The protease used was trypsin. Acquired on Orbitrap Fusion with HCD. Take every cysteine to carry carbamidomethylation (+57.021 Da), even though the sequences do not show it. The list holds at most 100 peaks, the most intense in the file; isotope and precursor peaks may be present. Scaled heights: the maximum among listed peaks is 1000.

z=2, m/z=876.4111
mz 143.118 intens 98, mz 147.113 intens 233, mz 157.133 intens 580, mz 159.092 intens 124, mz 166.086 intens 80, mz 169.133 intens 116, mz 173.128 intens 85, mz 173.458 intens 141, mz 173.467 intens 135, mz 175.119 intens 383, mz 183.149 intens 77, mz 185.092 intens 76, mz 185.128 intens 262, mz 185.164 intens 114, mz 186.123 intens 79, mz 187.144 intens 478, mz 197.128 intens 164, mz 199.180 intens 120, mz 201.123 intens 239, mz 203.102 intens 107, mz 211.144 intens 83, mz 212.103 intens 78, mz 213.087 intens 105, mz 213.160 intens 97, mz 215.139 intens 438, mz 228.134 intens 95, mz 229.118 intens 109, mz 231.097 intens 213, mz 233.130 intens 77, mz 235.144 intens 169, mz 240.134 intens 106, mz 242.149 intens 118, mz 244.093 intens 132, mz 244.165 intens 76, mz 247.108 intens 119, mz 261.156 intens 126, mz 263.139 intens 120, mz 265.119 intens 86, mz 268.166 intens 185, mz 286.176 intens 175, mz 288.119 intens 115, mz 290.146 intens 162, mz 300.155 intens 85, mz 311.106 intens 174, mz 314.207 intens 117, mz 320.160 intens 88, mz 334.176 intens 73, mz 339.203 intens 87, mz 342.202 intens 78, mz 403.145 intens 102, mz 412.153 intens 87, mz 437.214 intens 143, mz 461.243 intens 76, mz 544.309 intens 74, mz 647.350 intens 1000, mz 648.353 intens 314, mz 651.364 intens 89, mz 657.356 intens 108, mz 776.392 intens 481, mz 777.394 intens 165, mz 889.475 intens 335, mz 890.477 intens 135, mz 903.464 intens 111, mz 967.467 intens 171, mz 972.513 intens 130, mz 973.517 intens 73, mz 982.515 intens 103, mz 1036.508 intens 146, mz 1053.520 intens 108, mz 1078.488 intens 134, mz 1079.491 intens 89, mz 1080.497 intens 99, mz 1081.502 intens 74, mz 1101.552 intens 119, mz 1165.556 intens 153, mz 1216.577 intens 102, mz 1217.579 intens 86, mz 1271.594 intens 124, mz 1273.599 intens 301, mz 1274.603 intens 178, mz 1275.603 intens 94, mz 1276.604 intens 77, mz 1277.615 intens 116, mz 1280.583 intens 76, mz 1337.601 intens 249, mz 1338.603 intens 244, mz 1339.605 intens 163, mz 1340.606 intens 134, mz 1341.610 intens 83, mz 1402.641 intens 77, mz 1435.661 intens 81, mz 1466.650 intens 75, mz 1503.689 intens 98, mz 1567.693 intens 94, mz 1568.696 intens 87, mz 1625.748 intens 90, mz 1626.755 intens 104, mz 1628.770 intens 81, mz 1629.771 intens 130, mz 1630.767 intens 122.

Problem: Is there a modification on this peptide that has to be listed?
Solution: Yes, it carries oxidation on M8.

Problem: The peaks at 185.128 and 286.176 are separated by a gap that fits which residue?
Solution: Measured gap 101.048 versus residue mass 101.048: a match to threonine (T).

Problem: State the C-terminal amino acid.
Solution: Arginine, symbol R.

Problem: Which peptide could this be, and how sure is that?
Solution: AITEGDEM[+15.9949]IEPLFDR (confidence 0.99)

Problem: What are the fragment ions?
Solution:
* 647.35 = y5
* 157.13 = a2
* 776.39 = y6
* 175.12 = y1
* 889.48 = y7
* 648.35 = y5 13C
* 1273.60 = y11-CH4SO
* 185.13 = b2
* 1337.60 = y11
* 1338.60 = y11 13C
* 268.17 = b3-H2O
* 1274.60 = y11-CH4SO 13C
* 286.18 = b3
* 777.39 = y6 13C
* 1339.61 = y11 13C2
* 290.15 = y2
* 1165.56 = y9
* 1036.51 = y8
* 437.21 = y3
* 890.48 = y7 13C
* 1340.61 = y11 13C3
* 972.51 = y8-CH4SO
* 1101.55 = y9-CH4SO
* 288.12 = int TEG
* 403.15 = int TEGD
* 1216.58 = y10-CH4SO
* 1503.69 = y13-CH4SO
* 1275.60 = y11-CH4SO 13C2
* 1567.69 = y13
* 1568.70 = y13 13C
* 1217.58 = y10-CH4SO 13C
* 1402.64 = y12-CH4SO
* 1276.60 = y11-CH4SO 13C3
* 1280.58 = y10
* 1466.65 = y12
* 973.52 = y8-CH4SO 13C

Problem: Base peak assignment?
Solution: That's y5 at m/z 647.350, in other words the last 5 residues (PLFDR), charge 1+.

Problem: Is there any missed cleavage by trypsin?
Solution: There are none.